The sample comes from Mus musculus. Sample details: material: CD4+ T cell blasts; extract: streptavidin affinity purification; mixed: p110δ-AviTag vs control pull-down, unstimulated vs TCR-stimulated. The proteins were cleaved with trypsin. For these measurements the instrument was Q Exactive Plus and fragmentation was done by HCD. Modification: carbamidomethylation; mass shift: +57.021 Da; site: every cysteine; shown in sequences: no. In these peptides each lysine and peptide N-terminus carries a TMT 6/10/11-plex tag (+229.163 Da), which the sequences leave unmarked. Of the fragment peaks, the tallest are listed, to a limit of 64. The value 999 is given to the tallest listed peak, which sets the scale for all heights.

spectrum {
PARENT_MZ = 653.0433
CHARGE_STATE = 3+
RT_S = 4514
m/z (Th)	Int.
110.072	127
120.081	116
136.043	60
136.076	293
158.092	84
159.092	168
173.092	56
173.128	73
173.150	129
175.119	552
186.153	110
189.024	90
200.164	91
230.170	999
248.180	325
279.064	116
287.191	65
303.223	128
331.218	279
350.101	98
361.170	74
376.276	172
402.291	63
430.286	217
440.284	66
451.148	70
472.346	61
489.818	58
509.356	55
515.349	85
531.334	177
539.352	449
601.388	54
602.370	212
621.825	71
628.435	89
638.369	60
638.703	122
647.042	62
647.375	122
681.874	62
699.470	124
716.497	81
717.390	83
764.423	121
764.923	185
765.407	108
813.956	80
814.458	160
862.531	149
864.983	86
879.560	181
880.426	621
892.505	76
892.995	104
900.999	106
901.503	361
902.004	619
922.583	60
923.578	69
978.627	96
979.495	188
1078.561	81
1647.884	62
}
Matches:
#1 TVTAM(+31.99)DVVYALKR | 90%
Mods: dioxidation on M5; Chemical formula: C81[13C]8H151N19[15N]2O25S; Precursor mass error: -2.0 ppm; Bond coverage: 10 of 12; Neutral mass: 1956.108 Da
Peak annotations: {"136.076": "immonium Y", "158.092": "y1-NH3", "173.092": "int TA", "175.119": "y1", "230.170": "intact tag", "279.064": "int M(+31.99)D", "303.223": "a1", "331.218": "b1", "350.101": "int AM(+31.99)D", "402.291": "a2", "430.286": "b2", "440.284": "y5++", "451.148": "int TAM(+31.99)D", "489.818": "y6++", "515.349": "y2-NH3", "531.334": "b3", "539.352": "y7++", "602.370": "b4", "628.435": "y3-NH3", "647.042": "prec-H2O+++", "647.375": "prec-H2O+++ M+1", "699.470": "y4-NH3", "716.497": "y4", "764.423": "y11++", "764.923": "y11++ M+1", "765.407": "b5", "813.956": "y12++", "862.531": "y5-NH3", "879.560": "y5", "880.426": "b6", "978.627": "y6", "979.495": "b7", "1078.561": "b8"}